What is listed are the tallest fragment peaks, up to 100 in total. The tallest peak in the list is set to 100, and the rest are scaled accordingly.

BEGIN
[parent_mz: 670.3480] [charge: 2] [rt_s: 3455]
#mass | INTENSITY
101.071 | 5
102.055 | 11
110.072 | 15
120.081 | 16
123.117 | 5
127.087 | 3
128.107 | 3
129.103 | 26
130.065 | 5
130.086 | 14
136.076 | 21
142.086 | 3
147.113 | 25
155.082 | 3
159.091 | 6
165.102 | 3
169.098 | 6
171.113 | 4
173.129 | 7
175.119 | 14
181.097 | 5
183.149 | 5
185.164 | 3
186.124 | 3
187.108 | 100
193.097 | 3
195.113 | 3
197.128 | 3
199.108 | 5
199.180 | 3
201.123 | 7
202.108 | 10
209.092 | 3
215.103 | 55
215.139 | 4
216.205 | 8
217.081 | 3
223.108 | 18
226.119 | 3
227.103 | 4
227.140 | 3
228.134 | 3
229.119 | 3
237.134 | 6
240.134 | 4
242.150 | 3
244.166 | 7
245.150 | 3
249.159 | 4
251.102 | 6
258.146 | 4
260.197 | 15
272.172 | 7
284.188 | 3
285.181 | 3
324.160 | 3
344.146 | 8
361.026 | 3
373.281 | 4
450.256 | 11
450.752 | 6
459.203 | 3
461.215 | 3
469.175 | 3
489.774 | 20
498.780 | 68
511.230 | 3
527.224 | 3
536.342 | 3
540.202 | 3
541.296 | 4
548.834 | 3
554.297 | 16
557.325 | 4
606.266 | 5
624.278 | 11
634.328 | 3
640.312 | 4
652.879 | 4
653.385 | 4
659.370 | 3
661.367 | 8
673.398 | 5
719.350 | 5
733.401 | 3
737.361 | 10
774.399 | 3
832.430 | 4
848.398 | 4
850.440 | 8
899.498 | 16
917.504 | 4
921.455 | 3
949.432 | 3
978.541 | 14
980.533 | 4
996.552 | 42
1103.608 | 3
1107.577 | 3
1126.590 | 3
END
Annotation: y1 +K 147.113, y2 +L 260.197, y3 +I 373.281, y5 +H(ox)F 673.398, y7 +PE 899.498, y7²⁺ 450.256, y8 +P 996.552, y8²⁺ 498.780, b2 +DV 215.103, b3 +E 344.146, y1-H2O 129.103, y1-NH3 130.086, y8-H2O 978.541, y8-H2O²⁺ 489.774, y9-H2O 1107.577, y9-H2O²⁺ 554.297, a2 187.108, internal PP 195.113, internal EP-CO 199.108, internal VE-CO 201.123, internal EP-H2O 209.092, internal EP 227.103, internal VE 229.119, internal PEH(ox)F 527.224, internal PPEH(ox)F 624.278, internal PEH(ox)FI 640.312, internal PPEH(ox)FI 737.361, Imm-E 102.055, Imm-H 110.072, Imm-F 120.081
Proposed peptide: DVEPPEH(ox)FILK
Match confidence: tentative
Other contenders: none

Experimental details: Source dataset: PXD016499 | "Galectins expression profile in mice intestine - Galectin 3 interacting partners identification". Source species: Mus musculus. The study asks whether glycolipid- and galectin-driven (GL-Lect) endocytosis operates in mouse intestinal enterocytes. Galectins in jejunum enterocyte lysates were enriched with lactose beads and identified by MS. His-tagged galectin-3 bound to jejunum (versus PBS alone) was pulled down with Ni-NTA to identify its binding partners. Experimental condition: strain: C57BL/6; material: jejunum enterocytes. Digestion: trypsin. The spectra were recorded with HCD fragmentation.